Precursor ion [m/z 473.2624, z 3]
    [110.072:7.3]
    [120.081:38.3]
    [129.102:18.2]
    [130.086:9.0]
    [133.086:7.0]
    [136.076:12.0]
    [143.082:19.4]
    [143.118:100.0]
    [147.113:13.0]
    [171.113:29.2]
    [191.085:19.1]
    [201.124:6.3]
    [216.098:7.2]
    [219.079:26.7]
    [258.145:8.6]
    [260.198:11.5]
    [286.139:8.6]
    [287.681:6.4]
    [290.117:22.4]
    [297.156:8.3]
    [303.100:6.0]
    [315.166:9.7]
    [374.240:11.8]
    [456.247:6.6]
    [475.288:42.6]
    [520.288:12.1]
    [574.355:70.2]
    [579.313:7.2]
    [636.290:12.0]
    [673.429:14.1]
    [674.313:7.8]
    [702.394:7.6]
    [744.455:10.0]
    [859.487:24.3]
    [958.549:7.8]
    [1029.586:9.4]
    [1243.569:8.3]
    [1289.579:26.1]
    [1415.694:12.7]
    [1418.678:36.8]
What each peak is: [(147.113, "y1"), (260.198, "y2"), (374.240, "y3"), (475.288, "y4"), (574.355, "y5"), (287.681, "y5²⁺"), (673.429, "y6"), (744.455, "y7"), (859.487, "y8"), (958.549, "y9"), (1029.586, "y10"), (171.113, "b2"), (258.145, "b3"), (674.313, "b7"), (129.102, "y1-H2O"), (130.086, "y1-NH3"), (143.118, "a2"), (191.085, "SM-CO internal"), (201.124, "IS internal"), (216.098, "TN internal"), (219.079, "SM internal"), (286.139, "AVD internal"), (290.117, "SMA internal"), (297.156, "VTN-H2O internal"), (315.166, "VTN internal")]
Likeliest peptide: GISMAVDAVVTNLK 99%
Modifications: none | Calculated monoisotopic mass: 1416.7647 Da | Precursor mass error: +0.5 ppm | Measured neutral mass: 1416.765 Da | Stretches of unproven order: G1-I2

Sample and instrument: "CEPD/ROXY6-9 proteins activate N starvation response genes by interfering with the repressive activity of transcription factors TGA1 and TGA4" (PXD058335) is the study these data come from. The sample was taken from Arabidopsis thaliana. Conditions of this sample: strain: Col-0; material: root; treatment: biotin 150 µM, 1 h; extract: streptavidin pull-down of biotinylated proteins. The enzyme used for digestion was trypsin. MS instrument: Q Exactive HF. Charge deconvolution was applied to those fragments whose charge was readable.